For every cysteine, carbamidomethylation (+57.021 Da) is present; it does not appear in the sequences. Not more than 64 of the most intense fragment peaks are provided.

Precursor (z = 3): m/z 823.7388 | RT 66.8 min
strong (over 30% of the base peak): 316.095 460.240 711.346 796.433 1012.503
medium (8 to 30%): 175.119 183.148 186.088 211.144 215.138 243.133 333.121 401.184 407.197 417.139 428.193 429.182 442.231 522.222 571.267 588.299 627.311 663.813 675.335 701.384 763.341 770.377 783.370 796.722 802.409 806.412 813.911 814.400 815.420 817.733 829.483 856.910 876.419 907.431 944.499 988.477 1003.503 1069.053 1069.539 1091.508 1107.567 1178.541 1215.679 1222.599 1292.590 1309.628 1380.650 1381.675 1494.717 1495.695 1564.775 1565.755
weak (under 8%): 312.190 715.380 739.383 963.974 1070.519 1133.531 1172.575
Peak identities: 316.095: b3-NH3 | 1012.503: y18²⁺ | 460.240: y4 | 907.431: y16²⁺ | 333.121: b3 | 817.733: precursor-H2O³⁺ | 1309.628: y11 | 1565.755: y14 | 522.222: int DYDK | 802.409: precursor-CH4SO³⁺ | 1292.590: y11-NH3 | 856.910: y15²⁺ | 183.148: int LP-CO | 215.138: int LT | 783.370: y14²⁺ | 1003.503: y18-H2O²⁺ | 1380.650: y12 | 1222.599: y10 | 186.088: b2 | 701.384: y6 | 571.267: y5-NH3 | 1107.567: y9 | 211.144: int LP | 1494.717: y13 | 588.299: y5 | 428.193: b4-H2O | 829.483: y7 | 1069.053: y19²⁺ | 429.182: b4-NH3 | 944.499: y8 | 442.231: y4-H2O | 963.974: y17²⁺ | 312.190: int PLT | 739.383: b7-H2O
ID: QGM[+15.9949]LPLTFANASDYDKIQPTDK
Certainty: 0.99
Formula: C108H169N27O37S; Precursor error: +2.1 ppm; Share of listed intensity explained: 64%; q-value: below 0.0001; Source protein: Aconitate hydratase, mitochondrial (A0A7M7IW42); Protein positions: 708-729

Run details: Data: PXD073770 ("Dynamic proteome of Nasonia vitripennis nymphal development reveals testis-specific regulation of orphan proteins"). Taxon: Nasonia vitripennis. Proteomic profiling of heads, legs and testes of Nasonia vitripennis males across four successive pupal stages (white, red-eyed white, bicolor, black nymph), with a focus on testis differentiation. Each tissue and stage was sampled as three independent pools of 64 wasps. Cleavage enzyme: trypsin. The spectra were recorded on Q Exactive HF.